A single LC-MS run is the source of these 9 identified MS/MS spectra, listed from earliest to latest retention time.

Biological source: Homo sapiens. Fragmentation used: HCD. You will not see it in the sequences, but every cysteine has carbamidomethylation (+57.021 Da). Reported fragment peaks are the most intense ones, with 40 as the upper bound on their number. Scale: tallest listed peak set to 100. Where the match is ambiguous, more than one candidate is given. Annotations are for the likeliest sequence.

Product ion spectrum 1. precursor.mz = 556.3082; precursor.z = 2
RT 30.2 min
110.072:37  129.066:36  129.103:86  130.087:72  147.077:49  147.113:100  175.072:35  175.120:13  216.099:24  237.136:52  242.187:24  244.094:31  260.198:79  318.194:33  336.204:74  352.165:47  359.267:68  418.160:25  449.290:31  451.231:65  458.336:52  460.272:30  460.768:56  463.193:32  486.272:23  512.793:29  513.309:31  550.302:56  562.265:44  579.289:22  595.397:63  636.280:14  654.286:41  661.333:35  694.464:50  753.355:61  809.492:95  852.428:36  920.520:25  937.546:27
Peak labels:
147.113	y1
809.492	y7
129.103	y1-H2O
260.198	y2
336.204	int. VHV
130.087	y1-NH3
359.267	y3
451.231	int. DVHV
595.397	y5
753.355	b7
460.768	y8-NH3(2+)
237.136	int. VH
458.336	y4
694.464	y6
147.077	a2
352.165	int. DVH
654.286	b6
110.072	imm. H
852.428	b8
175.072	b2
244.094	int. QD
449.290	int. HVVL
460.272	y8-H2O(2+)
512.793	y9(2+)
937.546	y8
920.520	y8-NH3
418.160	b4
216.099	int. SQ
242.187	y2-H2O
636.280	b6-H2O
Sequences that fit:
#1 SSQDVHVVLK (99%)
PTMs: none
Precursor error: -1.3 ppm

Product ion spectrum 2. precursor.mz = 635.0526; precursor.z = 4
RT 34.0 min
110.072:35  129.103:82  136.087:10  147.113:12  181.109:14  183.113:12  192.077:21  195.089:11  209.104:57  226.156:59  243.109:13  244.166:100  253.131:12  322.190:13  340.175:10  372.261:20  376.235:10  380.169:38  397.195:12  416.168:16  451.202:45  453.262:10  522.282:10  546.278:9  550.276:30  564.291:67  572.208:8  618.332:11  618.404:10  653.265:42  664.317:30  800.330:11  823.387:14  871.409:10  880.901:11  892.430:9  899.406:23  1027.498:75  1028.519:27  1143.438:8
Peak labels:
244.166	y2
129.103	y1-H2O
226.156	y2-H2O
209.104	b2
451.202	b5
380.169	int. HGGQ
110.072	imm. H
550.276	b6
664.317	b7
372.261	y3
181.109	a2
823.387	y13(2+)
243.109	int. GGQ
147.113	y1
880.901	y14(2+)
522.282	a6
618.404	y5
892.430	b9
Sequences that fit:
#1 AHGGQVNLDMEDHRDEDFVKPK (90%)
PTMs: none
Precursor error: +1.9 ppm

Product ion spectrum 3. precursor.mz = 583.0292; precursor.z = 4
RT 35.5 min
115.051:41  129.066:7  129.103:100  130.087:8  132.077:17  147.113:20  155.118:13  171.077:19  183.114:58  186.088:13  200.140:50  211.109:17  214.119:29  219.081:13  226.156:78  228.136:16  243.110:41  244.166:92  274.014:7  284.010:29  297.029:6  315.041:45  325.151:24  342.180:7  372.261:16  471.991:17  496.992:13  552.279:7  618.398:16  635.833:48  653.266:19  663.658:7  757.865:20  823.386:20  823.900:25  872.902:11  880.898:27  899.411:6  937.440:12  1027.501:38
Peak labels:
129.103	y1-H2O
244.166	y2
226.156	y2-H2O
635.833	y10(2+)
243.110	b3
115.051	b2
880.898	y14(2+)
325.151	b4-NH3
823.386	y13(2+)
147.113	y1
757.865	y12(2+)
618.398	y5
372.261	y3
937.440	y15(2+)
130.087	y1-NH3
342.180	b4
552.279	b6-NH3
Sequences that fit:
#1 GGQVNLDMEDHRDEDFVKPK (99%)
PTMs: none
Precursor error: +3.1 ppm

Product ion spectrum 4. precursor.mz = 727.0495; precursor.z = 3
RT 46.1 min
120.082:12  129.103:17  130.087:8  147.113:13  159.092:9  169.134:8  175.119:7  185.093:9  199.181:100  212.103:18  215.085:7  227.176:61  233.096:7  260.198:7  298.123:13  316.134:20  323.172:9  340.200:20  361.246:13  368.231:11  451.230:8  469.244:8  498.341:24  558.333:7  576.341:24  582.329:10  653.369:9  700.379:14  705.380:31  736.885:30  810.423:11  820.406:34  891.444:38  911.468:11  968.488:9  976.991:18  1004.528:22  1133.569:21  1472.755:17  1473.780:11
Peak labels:
199.181	a2
227.176	b2
891.444	y8
820.406	y7
705.380	y6
736.885	y13(2+)
576.341	y5
1004.528	y9
1133.569	y10
340.200	int. PNK
212.103	int. PN
976.991	y17(2+)
129.103	y1-H2O
1472.755	y13
361.246	y3
147.113	y1
120.082	imm. F
911.468	y16(2+)
810.423	y14(2+)
582.329	int. PNKEL
469.244	int. PNKE
130.087	y1-NH3
233.096	int. MT
215.085	int. MT-H2O
260.198	y2
Sequences that fit:
#1 ILMTTFPNKELADESQTLK (99%)
PTMs: none
Precursor error: +1.1 ppm

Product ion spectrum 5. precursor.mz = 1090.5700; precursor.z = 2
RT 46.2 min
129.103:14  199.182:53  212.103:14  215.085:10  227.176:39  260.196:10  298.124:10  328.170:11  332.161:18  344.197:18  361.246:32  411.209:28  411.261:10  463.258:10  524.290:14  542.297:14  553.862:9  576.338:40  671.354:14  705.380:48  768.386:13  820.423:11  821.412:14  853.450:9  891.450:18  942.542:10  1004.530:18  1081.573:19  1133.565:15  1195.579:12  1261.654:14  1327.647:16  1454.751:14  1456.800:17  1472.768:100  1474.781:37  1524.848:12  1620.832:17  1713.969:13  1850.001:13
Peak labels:
1472.768	y13
199.182	a2
705.380	y6
576.338	y5
227.176	b2
1474.781	b13
361.246	y3
1081.573	p-NH3(2+)
1004.530	y9
891.450	y8
1133.565	y10
129.103	y1-H2O
212.103	int. PN
1454.751	y13-H2O
542.297	b5-H2O
1261.654	y11
260.196	y2
Sequences that fit:
#1 ILMTTFPNKELADESQTLK as its M+1 isotope (90%)
PTMs: none

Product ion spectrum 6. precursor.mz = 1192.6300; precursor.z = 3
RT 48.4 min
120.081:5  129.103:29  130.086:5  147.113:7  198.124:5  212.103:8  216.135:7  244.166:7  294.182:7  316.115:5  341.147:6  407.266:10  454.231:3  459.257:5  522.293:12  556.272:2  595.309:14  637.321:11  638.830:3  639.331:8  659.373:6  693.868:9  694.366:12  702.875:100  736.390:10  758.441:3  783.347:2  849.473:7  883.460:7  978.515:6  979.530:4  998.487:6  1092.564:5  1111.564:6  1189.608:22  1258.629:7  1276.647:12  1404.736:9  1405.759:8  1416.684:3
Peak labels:
702.875	y12(2+)
129.103	y1-H2O
1189.608	y10
522.293	y4
694.366	y12-NH3(2+)
1276.647	y11
637.321	y5
736.390	y6
407.266	y3
693.868	y12-H2O(2+)
1404.736	y12
212.103	int. PN
294.182	y2
849.473	y7
147.113	y1
216.135	int. KS
1258.629	y11-H2O
978.515	y8
341.147	int. PNE
1092.564	y9
120.081	imm. F
198.124	int. KS-H2O
130.086	y1-NH3
454.231	int. PNEL
638.830	y11(2+)
556.272	b10(2+)
Sequences that fit:
#1 RFYAGGSERSGQQIVGPPRKKSPNELVDDLFK (90%)
PTMs: none
Precursor error: +1.0 ppm

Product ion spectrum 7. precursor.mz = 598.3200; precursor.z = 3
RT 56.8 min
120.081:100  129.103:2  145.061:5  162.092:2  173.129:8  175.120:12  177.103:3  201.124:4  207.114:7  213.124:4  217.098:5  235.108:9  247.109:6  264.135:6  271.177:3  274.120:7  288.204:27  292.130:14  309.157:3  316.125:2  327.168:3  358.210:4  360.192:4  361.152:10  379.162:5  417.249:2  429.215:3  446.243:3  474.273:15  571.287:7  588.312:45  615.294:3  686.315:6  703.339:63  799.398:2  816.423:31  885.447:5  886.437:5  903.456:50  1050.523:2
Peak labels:
120.081	imm. F
703.339	y6
903.456	y8
588.312	y5
816.423	y7
288.204	y2
474.273	y4
292.130	int. SGF
175.120	y1
235.108	int. FS
173.129	int. SL-CO
571.287	y5-NH3
274.120	int. SGF-H2O
207.114	int. FS-CO
686.315	y6-NH3
886.437	y8-NH3
885.447	y8-H2O
217.098	int. FS-H2O
379.162	int. SGFS
145.061	int. SG
201.124	int. SL
271.177	y2-NH3
1050.523	y9
417.249	y3
799.398	y7-NH3
Sequences that fit:
#1 (+43.01)-KLWKSGFSLDNGELR (98%)
PTMs: carbamylation on the N-terminus
Precursor error: +6.3 ppm

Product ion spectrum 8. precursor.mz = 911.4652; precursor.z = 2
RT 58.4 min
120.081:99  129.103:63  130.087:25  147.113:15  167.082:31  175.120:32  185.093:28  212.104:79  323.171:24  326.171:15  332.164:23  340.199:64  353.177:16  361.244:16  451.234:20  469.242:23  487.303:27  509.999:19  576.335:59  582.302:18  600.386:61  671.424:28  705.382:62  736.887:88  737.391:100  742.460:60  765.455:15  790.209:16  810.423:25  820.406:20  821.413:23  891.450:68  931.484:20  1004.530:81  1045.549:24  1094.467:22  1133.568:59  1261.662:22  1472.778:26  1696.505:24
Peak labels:
737.391	y13(2+) iso1
120.081	imm. F
736.887	y13(2+)
1004.530	y9
212.104	int. PN
891.450	y8
340.199	int. PNK
129.103	y1-H2O
705.382	y6
1133.568	y10
576.335	y5
185.093	b2-H2O
1472.778	y13
130.087	y1-NH3
810.423	y14(2+)
469.242	int. PNKE
332.164	b3-H2O
1261.662	y11
820.406	y7
931.484	b8
361.244	y3
147.113	y1
Sequences that fit:
#1 TTFPNKELADESQTLK (99%)
PTMs: none
Precursor error: +0.1 ppm

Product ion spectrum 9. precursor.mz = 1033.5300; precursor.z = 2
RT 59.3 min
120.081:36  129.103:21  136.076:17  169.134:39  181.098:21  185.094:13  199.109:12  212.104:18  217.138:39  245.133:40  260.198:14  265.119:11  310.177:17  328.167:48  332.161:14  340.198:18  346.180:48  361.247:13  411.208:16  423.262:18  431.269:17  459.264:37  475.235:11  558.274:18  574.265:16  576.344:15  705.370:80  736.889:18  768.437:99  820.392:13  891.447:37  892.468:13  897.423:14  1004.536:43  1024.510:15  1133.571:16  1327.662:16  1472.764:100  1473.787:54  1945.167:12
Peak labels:
1472.764	y13
705.370	y6
346.180	b3
328.167	b3-H2O
1004.536	y9
245.133	b2
217.138	a2
891.447	y8
120.081	imm. F
129.103	y1-H2O
736.889	y13(2+)
340.198	int. PNK
212.104	int. PN
1133.571	y10
1024.510	p-H2O(2+)
576.344	y5
260.198	y2
361.247	y3
Sequences that fit:
#1 LMTTFPNKELADESQTLK (98%)
PTMs: none
Precursor error: +2.6 ppm